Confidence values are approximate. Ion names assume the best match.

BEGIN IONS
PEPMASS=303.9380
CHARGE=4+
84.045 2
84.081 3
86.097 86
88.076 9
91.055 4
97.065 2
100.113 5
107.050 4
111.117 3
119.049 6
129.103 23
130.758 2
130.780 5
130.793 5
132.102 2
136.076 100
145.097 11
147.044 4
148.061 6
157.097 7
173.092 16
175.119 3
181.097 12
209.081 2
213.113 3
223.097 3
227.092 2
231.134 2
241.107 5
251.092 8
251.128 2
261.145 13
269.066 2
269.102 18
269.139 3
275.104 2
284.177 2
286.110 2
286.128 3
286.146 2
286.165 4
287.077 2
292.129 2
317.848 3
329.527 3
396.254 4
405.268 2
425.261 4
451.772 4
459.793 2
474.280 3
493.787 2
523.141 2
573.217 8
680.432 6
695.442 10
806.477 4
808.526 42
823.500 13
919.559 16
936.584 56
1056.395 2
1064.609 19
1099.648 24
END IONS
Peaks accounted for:
* 132.102 = y1
* 425.261 = y3
* 680.432 = y5
* 808.526 = y6
* 936.584 = y7
* 1099.648 = y8
* 396.254 = y6-NH3++
* 919.559 = y7-NH3
* 1064.609 = b8-NH3
* 292.129 = internal YQ
* 84.045 = immonium Q-NH3
* 84.081 = immonium K-NH3
* 86.097 = immonium L/I
* 136.076 = immonium Y
Match: IYQKVRHRL
Estimated probability: 0.99
Mods: none; Formula: C55H93N19O12; Mass error: -1.8 ppm; Share of listed intensity explained: 58%; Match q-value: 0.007; Protein: Striatin-interacting protein 1 (STRIP1, Q5VSL9); Position in protein: 739-747; Species: Homo sapiens; Measured neutral mass: 1211.723 Da; Stretches of unproven order: V5-R6, H7-R8

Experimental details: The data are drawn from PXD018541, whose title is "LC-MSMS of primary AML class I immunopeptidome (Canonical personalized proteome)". Organism: Homo sapiens. Sample conditions: material: leukemic blasts; clinical group: acute myeloid leukemia; extract: MHC class I peptides. These are peptides measured without any protease digest. Tandem mass spectra were obtained on Q Exactive HF.